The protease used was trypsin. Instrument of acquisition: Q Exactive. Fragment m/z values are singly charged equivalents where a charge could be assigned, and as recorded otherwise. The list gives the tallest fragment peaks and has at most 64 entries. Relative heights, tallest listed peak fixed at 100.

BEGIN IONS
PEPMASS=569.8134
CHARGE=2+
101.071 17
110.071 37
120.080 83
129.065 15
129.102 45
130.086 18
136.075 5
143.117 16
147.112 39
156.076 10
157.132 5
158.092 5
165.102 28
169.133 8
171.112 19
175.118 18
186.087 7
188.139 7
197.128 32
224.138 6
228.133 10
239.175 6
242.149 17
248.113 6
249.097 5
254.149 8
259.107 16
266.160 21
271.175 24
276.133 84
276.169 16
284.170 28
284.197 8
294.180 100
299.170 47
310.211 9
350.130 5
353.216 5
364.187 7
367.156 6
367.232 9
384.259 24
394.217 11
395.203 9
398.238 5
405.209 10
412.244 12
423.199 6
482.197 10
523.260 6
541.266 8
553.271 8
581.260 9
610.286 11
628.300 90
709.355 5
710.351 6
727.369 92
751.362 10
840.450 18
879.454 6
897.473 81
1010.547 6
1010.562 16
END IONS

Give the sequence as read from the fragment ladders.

The uncharged mass of the precursor at m/z 569.8134 (2+) is 1137.612 Da.

Stepping through the y ions from the C-terminus, beginning from water plus a proton (19.018):
y1 147.112: +128.094 = K
y2 284.170: +137.058 = H
y4 541.266: +257.096 = a gap consistent with C(+57.02) + P, or E + Q
y5 628.300: +87.034 = S
y6 727.369: +99.069 = V
y7 840.450: +113.081 = L/I
y8 897.473: +57.023 = G
y9 1010.562: +113.089 = L/I
From the last y ion to the intact peptide (MH+): 128.06 = a gap consistent with Q, or A + G

The b ions, taken from the N-terminus, build up from a proton (1.007):
b ion 129.065: +128.058 = a gap consistent with Q, or A + G
b ion 242.149: +113.084 = L/I
b ion 299.170: +57.021 = G

Combined: [gap 128.058]LGLVS[gap 257.096]HK. These steps give only the mass of each gap. Each L may be isoleucine.

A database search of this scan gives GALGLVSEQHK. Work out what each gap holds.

- GA: calculated 128.059, observed 128.058
- EQ: calculated 257.101, observed 257.096
Its calculated mass is 1137.614 Da, and the precursor gives 1137.612.

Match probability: 99%
Peak labels: {"y1 +K": 147.112, "y2 +H": 284.170, "y4 +EQ": 541.266, "y5 +S": 628.300, "y6 +V": 727.369, "y6++": 364.187, "y7 +L": 840.450, "y8 +G": 897.473, "y9 +L": 1010.562, "b2 +GA": 129.065, "b3 +L": 242.149, "b4 +G": 299.170, "y1-H2O": 129.102, "y1-NH3": 130.086, "y2-H2O": 266.160, "y3-H2O": 394.217, "y3-NH3": 395.203, "y4-H2O": 523.260, "y5-H2O": 610.286, "y6-H2O": 709.355, "b3-H2O": 224.138, "a2": 101.071, "a4": 271.175, "int LG-CO": 143.117, "int LG": 171.112, "int LGL": 284.197, "int SEQH": 482.197, "immonium H": 110.071}